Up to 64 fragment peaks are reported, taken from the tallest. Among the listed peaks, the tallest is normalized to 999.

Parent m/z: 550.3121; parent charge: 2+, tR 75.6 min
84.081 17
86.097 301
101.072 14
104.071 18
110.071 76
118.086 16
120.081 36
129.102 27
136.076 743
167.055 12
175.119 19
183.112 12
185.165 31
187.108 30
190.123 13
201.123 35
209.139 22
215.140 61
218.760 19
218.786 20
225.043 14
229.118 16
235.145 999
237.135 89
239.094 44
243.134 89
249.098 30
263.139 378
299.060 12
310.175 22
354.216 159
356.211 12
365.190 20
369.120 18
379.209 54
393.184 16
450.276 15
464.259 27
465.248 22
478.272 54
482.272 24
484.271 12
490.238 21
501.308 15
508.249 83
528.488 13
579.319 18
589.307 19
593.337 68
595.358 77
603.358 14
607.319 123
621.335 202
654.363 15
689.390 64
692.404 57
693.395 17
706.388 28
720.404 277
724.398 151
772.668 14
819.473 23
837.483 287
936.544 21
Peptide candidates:
- YVIELQHVV (confident, 99%)
Formula: C52H82N12O14 | Calculated mass: 1098.6073 Da | Backbone bonds with an ion: 7 of 8 | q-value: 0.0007 | Protein's organism: Homo sapiens | Stretches of unproven order: H7-V8
Ion assignments: 86.10: immonium L/I; 101.07: immonium Q; 110.07: immonium H; 118.09: y1; 136.08: immonium Y; 209.14: int HV-28; 215.14: int IE-28; 235.15: a2; 237.14: int HV; 243.13: int IE; 263.14: b2; 354.22: y3; 365.19: int QHV; 379.21: int LQH; 464.26: y4-18; 465.25: y4-17; 482.27: y4; 508.25: int ELQH; 595.36: y5; 706.39: y6-18; 724.40: y6; 819.47: y7-18; 837.48: y7; 936.54: y8

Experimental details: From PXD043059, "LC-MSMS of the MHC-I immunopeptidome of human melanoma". Species: Homo sapiens. Sample details: extract: MHC class I immunoprecipitated peptides. Sample preparation did not include digestion with a protease. For these measurements the instrument was orbitrap.